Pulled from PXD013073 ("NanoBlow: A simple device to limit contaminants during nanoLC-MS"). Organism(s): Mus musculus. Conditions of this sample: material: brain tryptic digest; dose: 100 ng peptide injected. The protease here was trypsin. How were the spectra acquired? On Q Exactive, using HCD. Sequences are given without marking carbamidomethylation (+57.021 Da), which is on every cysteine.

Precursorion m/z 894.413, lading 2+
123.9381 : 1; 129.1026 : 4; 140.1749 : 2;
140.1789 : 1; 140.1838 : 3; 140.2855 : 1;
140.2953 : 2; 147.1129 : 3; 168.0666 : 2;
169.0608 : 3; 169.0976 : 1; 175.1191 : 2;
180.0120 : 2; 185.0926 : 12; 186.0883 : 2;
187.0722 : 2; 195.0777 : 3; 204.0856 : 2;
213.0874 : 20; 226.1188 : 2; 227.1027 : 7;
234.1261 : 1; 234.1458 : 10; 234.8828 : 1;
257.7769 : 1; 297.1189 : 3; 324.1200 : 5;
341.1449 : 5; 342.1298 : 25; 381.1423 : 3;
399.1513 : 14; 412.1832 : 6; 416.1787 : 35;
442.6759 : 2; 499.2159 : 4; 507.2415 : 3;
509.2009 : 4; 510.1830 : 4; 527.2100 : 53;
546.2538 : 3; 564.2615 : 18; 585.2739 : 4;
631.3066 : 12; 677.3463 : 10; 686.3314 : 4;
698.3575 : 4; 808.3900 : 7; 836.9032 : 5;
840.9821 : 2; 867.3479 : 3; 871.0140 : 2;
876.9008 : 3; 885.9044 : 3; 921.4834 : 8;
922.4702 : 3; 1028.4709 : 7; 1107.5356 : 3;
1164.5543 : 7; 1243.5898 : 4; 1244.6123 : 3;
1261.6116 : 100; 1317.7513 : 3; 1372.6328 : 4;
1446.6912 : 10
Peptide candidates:
* DPEGQPGGELMLGGTDSK (prob. 99%)
Modified residues: none
Share of listed intensity explained: 80%
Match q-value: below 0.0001
Measured neutral mass: 1786.811 Da
Order not fixed by the main ion series: G8-E9, G14-D16
Assignments:
ion	m/z
y1-H2O	129.1026
y1	147.1129
int EG-H2O	169.0608
a2	185.0926
int GQ	186.0883
int EG	187.0722
b2-H2O	195.0777
b2	213.0874
int QP	226.1188
int PE	227.1027
y2	234.1458
b3-H2O	324.1200
int PGGE	341.1449
b3	342.1298
b4-H2O	381.1423
b4	399.1513
int PEGQ	412.1832
a5	499.2159
y5	507.2415
b5-H2O	509.2009
b5-NH3	510.1830
b5	527.2100
y6-H2O	546.2538
y6	564.2615
int PGGELM	585.2739
y13^2+	631.3066
y7	677.3463
y14-H2O^2+	686.3314
y8	808.3900
y17^2+	836.9032
b9	867.3479
parent-NH3^2+	885.9044
y11	1107.5356
y12	1164.5543
y13-H2O	1243.5898
y13	1261.6116
y14-NH3	1372.6328
y15	1446.6912